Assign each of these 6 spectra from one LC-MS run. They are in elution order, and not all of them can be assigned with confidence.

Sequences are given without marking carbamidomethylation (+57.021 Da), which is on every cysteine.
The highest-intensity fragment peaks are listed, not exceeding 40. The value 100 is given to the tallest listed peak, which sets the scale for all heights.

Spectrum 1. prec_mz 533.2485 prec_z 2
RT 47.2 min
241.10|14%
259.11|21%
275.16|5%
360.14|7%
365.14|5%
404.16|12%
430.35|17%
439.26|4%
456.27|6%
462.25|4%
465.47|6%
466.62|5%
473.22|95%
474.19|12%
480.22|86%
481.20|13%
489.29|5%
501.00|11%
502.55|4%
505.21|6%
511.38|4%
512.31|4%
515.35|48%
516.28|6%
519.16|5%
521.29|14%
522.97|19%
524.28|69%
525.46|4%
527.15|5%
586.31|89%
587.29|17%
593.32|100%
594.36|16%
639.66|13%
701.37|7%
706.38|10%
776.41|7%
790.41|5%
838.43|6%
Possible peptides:
1) GCAAILDTGTS, probability 85%
Modified residues: only the fixed ones
Chemical formula: C42H72N12O18S
Precursor error: +1.5 ppm
Share of listed intensity explained: 68%
Cleavages seen: 4 of 10
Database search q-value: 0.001
Residues whose order the peaks leave open: G1-A4, T8-S11
Ions assigned: {"360.14": "b4", "365.14": "y4", "462.25": "y5-H2O", "473.22": "b5", "474.19": "b5 isotope", "480.22": "y5", "481.20": "y5 isotope", "524.28": "precursor-H2O++", "586.31": "b6", "587.29": "b6 isotope", "593.32": "y6", "594.36": "y6 isotope", "701.37": "b7", "706.38": "y7"}

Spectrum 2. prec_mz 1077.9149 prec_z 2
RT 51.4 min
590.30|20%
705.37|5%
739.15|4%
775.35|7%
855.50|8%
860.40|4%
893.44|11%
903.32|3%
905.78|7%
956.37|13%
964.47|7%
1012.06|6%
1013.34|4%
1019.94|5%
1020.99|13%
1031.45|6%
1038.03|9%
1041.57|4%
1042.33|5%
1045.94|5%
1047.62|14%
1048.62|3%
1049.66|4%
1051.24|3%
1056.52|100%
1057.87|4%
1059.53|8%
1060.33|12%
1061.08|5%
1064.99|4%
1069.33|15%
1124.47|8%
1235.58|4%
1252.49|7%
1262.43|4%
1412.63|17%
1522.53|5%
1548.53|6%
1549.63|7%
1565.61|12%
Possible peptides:
1) (carb)-AETTCHCQCAGMDWTGAR, probability 85%
Modified residues: carbamylation on the N-terminus
Chemical formula: C83H127N29O31S4
Precursor error: +0.8 ppm
Share of listed intensity explained: 42%
Cleavages seen: 11 of 17
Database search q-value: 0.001
Residues whose order the peaks leave open: G11-M12, W14-R18
Ions assigned: {"590.30": "y5", "705.37": "y6", "775.35": "y13++", "855.50": "y14++", "893.44": "y8", "903.32": "b7", "956.37": "y16++", "964.47": "y9", "1013.34": "b8-H2O", "1020.99": "y17++", "1031.45": "b8", "1124.47": "y10", "1235.58": "y11-NH3", "1252.49": "y11", "1262.43": "b10", "1412.63": "y12", "1548.53": "b13-NH3", "1549.63": "y13", "1565.61": "b13"}

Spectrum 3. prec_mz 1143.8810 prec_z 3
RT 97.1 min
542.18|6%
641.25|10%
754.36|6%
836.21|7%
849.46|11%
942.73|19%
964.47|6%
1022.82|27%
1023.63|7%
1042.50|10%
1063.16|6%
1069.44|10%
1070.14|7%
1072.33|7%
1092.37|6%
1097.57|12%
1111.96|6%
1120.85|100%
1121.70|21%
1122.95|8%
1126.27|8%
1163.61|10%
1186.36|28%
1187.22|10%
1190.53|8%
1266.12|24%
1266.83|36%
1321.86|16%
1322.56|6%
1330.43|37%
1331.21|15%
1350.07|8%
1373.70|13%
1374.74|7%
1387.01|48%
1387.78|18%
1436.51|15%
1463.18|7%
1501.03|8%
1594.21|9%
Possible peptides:
1) QDGEEVLQCMPVCGRPVTPIAQN(deam)QTTLGSSR, probability 85%
2) QDGEEVLQCMPVCGRPVTPIAQNQ(deam)TTLGSSR, probability 5%
Modified residues: deamidation on N23
Chemical formula: C140H233N43O51S3
Precursor error: +2.6 ppm
Share of listed intensity explained: 67%
Cleavages seen: 16 of 30
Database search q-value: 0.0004
Residues whose order the peaks leave open: Q1-D2, G3-E4, G14-R15, P16-T18, P19-I20, A21-Q22, Q24-R31
Ions assigned (top candidate): {"542.18": "b5-NH3", "641.25": "b6-NH3", "754.36": "b7-NH3", "836.21": "y16++", "849.46": "y8", "942.73": "y18++", "964.47": "y9", "1022.82": "y19++", "1042.50": "b9-NH3", "1072.33": "y20++", "1120.85": "y21++", "1163.61": "y11", "1186.36": "y22++", "1190.53": "b10", "1266.12": "y23++", "1330.43": "y24++", "1373.70": "y13", "1374.74": "y13 isotope", "1387.01": "y25++", "1436.51": "y26++", "1501.03": "y27++", "1594.21": "y29++"}

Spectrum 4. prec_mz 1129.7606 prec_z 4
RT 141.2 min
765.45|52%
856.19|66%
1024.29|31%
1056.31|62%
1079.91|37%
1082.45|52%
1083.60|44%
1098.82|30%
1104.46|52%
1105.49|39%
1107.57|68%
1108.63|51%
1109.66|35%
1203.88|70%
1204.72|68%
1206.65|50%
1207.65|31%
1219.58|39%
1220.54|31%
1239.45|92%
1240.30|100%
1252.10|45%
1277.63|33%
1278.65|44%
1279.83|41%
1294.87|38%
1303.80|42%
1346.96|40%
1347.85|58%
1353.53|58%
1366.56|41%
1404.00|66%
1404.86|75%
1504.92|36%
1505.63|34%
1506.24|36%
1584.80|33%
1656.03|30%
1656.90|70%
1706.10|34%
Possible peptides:
1) KRYN(deam)LTSQDVGSGTSN(deam)NSQACAQFLEQYFHDSDLAQFMR, probability 10%
2) KRYN(deam)LTSQDVGSGTSNNSQACAQFLEQ(deam)YFHDSDLAQFMR, probability 5%
3) KRYN(deam)LTSQDVGSGTSNN(deam)SQACAQFLEQYFHDSDLAQFMR, probability 5%
4) KRYN(deam)LTSQDVGSGTSNNSQACAQ(deam)FLEQYFHDSDLAQFMR, probability 5%
Ions assigned (top candidate): {"765.45": "y6", "856.19": "b16++", "1056.31": "b20++ or y27+++", "1082.45": "y9", "1083.60": "y9 isotope", "1104.46": "y29+++", "1107.57": "b9", "1108.63": "b9 isotope", "1203.88": "y19++", "1206.65": "b10", "1207.65": "b10 isotope", "1219.58": "y10", "1220.54": "y10 isotope", "1239.45": "y20++", "1346.96": "y22++", "1366.56": "y11", "1504.92": "y25++", "1656.03": "y29++"}

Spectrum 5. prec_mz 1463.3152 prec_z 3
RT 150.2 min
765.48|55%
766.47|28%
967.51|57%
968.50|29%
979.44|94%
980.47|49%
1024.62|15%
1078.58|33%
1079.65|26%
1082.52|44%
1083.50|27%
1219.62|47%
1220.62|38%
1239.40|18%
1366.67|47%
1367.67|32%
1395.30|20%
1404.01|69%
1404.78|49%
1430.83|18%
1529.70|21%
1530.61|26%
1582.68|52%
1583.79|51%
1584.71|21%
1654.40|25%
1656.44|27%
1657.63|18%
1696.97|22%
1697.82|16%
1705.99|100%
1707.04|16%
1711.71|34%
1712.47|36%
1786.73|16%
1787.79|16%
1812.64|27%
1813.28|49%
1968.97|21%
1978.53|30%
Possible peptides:
1) RYN(deam)LTSQDVGSGTSN(deam)NSQACAQFLEQYFHDSDLAQFMR, probability 30%
2) RYNLTSQ(deam)DVGSGTSN(deam)NSQACAQFLEQYFHDSDLAQFMR, probability 10%
3) RYN(deam)LTSQDVGSGTSNN(deam)SQACAQFLEQYFHDSDLAQFMR, probability 10%
4) RYN(deam)LTSQDVGSGTSNNSQACAQ(deam)FLEQYFHDSDLAQFMR, probability 5%
Ions assigned (top candidate): {"765.48": "y6", "766.47": "y6 isotope", "967.51": "y8", "968.50": "y8 isotope", "979.44": "b8", "980.47": "b8 isotope", "1078.58": "b9", "1079.65": "b9 isotope", "1082.52": "y9", "1083.50": "y9 isotope", "1219.62": "y10", "1220.62": "y10 isotope", "1239.40": "y20++", "1366.67": "y11", "1367.67": "y11 isotope", "1404.01": "y23++", "1529.70": "y12", "1582.68": "b15", "1711.71": "b30++", "1786.73": "y14", "1787.79": "y14 isotope", "1812.64": "b32++"}

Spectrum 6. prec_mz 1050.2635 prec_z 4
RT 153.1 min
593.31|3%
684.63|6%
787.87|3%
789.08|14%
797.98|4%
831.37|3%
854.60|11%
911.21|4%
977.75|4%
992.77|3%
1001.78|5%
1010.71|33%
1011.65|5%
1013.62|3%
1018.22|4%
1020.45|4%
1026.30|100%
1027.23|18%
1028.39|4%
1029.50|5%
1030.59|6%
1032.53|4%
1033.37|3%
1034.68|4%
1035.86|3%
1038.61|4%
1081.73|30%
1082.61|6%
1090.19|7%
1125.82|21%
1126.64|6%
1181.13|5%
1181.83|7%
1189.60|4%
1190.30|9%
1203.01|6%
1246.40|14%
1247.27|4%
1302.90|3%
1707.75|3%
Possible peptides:
1) FPANYPNNQN(deam)CSWIIQAQPPLNHITLSFTHFELER, probability 25%
2) FPANYPNN(deam)QNCSWIIQAQPPLNHITLSFTHFELER, probability 25%
3) FPANYPN(deam)NQNCSWIIQAQPPLNHITLSFTHFELER, probability 25%
4) FPANYPNNQ(deam)NCSWIIQAQPPLNHITLSFTHFELER, probability 10%
Ions assigned (top candidate): {"593.31": "b5", "684.63": "y17+++", "789.08": "b13-H2O++", "831.37": "y21+++", "854.60": "b14++", "977.75": "y16++", "1010.71": "b17++", "1026.30": "y17++", "1029.50": "b9-NH3", "1090.19": "y18++", "1125.82": "y19++", "1189.60": "y20++", "1246.40": "y21++", "1302.90": "y22++", "1707.75": "b14"}

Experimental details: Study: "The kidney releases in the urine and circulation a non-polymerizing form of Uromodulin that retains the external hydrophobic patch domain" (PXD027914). The sample was prepared from Homo sapiens. Conditions of this sample: method: Orbitrap Fusion Lumos, trypsin digest, CID. Digestion protease: trypsin. Fragmentation was carried out by CID. Fragment m/z values are accurate only to about 0.5.